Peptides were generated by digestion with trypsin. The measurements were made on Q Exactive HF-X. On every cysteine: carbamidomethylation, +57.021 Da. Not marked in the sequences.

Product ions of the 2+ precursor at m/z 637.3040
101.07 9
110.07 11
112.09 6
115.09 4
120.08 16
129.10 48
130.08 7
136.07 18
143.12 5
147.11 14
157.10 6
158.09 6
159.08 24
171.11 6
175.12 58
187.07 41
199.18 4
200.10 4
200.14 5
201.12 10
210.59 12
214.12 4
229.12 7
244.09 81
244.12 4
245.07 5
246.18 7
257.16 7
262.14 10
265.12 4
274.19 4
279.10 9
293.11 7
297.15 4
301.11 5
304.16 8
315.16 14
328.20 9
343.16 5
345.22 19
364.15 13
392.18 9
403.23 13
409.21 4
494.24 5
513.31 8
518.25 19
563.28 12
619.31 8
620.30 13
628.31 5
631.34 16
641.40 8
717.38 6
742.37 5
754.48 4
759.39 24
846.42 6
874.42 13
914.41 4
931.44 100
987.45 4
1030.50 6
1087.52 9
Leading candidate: DAGVGDQLDVER
Certainty: 99%
Could also be: nothing close
PTMs: none; Molecular formula: C51H84N16O22; Precursor mass error: -0.9 ppm; Share of listed intensity explained: 64%; Bonds covered: 10 of 11; Precursor neutral mass: 1272.593 Da; Stretches of unproven order: D1-A2
Fragment ions: 931.44 (y8), 244.09 (b3), 175.12 (y1), 129.10 (int GV-CO), 187.07 (b2), 159.08 (a2), 759.39 (y6), 518.25 (y4), 631.34 (y5), 315.16 (a4), 874.42 (y7), 403.23 (y3), 201.12 (int LD-CO), 1087.52 (y10), 101.07 (imm Q), 304.16 (y2), 229.12 (int LD), 112.09 (imm R-NH3), 157.10 (int GV), 158.09 (y1-NH3), 301.11 (int GDQ), 343.16 (b4), 742.37 (y6-NH3), 214.12 (int GVG), 914.41 (y8-NH3)